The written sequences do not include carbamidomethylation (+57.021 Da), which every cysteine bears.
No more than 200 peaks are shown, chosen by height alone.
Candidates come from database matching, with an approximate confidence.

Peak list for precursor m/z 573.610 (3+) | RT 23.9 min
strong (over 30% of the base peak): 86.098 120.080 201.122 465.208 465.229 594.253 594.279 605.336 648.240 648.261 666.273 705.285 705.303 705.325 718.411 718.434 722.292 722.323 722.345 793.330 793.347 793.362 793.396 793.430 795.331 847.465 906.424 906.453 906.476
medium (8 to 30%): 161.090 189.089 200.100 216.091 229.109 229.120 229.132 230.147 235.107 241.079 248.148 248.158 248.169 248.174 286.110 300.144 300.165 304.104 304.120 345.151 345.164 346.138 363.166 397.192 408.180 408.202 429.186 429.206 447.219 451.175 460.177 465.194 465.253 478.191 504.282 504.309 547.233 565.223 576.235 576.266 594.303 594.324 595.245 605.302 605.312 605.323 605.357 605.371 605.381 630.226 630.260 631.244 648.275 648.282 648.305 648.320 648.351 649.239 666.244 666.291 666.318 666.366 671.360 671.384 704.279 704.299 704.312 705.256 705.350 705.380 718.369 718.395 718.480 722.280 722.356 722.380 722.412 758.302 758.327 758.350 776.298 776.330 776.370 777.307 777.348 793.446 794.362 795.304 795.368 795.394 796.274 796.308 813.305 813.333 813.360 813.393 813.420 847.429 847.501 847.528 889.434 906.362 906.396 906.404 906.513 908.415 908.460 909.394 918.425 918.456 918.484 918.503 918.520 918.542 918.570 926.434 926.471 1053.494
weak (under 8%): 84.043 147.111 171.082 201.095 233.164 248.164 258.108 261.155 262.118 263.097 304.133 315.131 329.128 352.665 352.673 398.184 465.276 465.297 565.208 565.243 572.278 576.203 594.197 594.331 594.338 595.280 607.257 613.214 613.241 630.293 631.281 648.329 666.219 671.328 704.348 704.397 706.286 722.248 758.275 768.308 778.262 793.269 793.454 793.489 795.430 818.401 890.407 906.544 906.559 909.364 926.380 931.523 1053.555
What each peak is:
* 147.11 = y1
* 248.16 = y2
* 408.20 = y3
* 465.21 = y4
* 594.25 = y5
* 722.32 = y6
* 793.35 = y7
* 397.19 = y7²⁺
* 906.42 = y8
* 1053.49 = y9
* 189.09 = b2
* 304.12 = b3
* 451.18 = b4
* 565.22 = b5
* 666.27 = b6
* 813.33 = b7
* 926.43 = b8
* 230.15 = y2-H2O
* 576.24 = y5-H2O
* 704.30 = y6-H2O
* 705.29 = y6-NH3
* 352.67 = y6-H2O²⁺
* 776.33 = y7-NH3
* 889.43 = y8-NH3
* 171.08 = b2-H2O
* 286.11 = b3-H2O
* 547.23 = b5-H2O
* 648.26 = b6-H2O
* 795.33 = b7-H2O
* 796.31 = b7-NH3
* 908.42 = b8-H2O
* 909.39 = b8-NH3
* 161.09 = a2
* 315.13 = int QEG
* 345.15 = int FNT-H2O
* 363.17 = int FNT
* 478.19 = int DFNT
* 84.04 = imm E-H2O
* 86.10 = imm L/I
* 120.08 = imm F
Ranked matches:
#1 TSDFNTFLAQEGCTK - confident
Elemental formula: C73H111N19O27S; Share of listed intensity explained: 29%; Cleavages seen: 13 of 14; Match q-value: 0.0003; Measured neutral mass: 1717.808 Da

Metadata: Conditions of this sample: run type: fraction series; organism: Homo sapiens; strain: HEK293T; material: cells; extract: TrypN digest, SCX salt gradient fractionation; fraction: SCX fraction 18. For digestion, trypsin was used. Instrument of acquisition: Orbitrap Fusion Lumos.